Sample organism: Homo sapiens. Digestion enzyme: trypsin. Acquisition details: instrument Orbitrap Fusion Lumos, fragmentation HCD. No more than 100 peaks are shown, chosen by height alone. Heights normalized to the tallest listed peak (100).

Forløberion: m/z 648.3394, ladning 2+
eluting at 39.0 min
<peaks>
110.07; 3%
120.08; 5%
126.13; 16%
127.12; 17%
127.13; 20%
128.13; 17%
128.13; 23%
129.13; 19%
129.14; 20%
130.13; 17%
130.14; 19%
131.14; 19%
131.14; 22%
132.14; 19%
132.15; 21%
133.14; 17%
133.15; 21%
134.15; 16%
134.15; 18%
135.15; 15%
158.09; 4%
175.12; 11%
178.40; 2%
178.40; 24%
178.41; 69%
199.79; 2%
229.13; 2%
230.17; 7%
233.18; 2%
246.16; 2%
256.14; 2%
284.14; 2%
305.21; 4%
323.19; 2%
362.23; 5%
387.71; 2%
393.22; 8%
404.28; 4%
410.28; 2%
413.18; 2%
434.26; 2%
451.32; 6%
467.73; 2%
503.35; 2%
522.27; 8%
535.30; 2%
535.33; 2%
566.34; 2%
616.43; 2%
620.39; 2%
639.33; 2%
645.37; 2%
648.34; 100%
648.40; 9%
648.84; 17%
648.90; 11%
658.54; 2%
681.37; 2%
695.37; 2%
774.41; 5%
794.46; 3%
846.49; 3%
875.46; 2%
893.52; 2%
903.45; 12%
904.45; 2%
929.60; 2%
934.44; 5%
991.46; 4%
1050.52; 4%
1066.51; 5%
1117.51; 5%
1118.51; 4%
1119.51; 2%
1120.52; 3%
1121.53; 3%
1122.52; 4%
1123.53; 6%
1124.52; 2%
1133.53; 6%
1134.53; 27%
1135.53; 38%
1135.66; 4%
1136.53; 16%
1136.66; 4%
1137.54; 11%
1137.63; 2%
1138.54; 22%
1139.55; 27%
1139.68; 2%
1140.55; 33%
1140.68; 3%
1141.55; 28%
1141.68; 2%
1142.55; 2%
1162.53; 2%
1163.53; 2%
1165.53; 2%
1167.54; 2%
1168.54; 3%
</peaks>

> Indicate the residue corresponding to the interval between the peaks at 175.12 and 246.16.
The distance between the peaks is 71.04, which fits the residue mass of alanine (A), 71.04.

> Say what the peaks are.
immonium F 120.08, reporter 126.13, reporter 127.12, reporter 127.13, reporter 128.13, reporter 128.13, reporter 129.13, reporter 129.14, reporter 130.13, reporter 130.14, reporter 131.14, reporter 131.14, reporter 132.14, reporter 132.15, reporter 133.14, reporter 133.15, reporter 134.15, reporter 134.15, reporter 135.15, y(1)-NH3+ 158.09, y(1)+ 175.12, y(2)-NH3+ 229.13, y(2)+ 246.16, cleaved tag 305.21, b(1)+ 362.23, y(3)+ 393.22, y(7)++ 467.73, y(4)+ 522.27, prec-H2O++ 639.33, b(3)+ 645.37, prec++ 648.34, prec++ isotope 648.84, b(4)+ 774.41, a(5)+ 875.46, b(5)+ 903.45, b(5)+ isotope 904.45, y(7)+ 934.44, b(6)+ 1050.52

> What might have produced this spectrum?
[TMTpro]-GPWEEFAR (very high)

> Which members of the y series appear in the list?
y1, y2, y3, y4 and y7.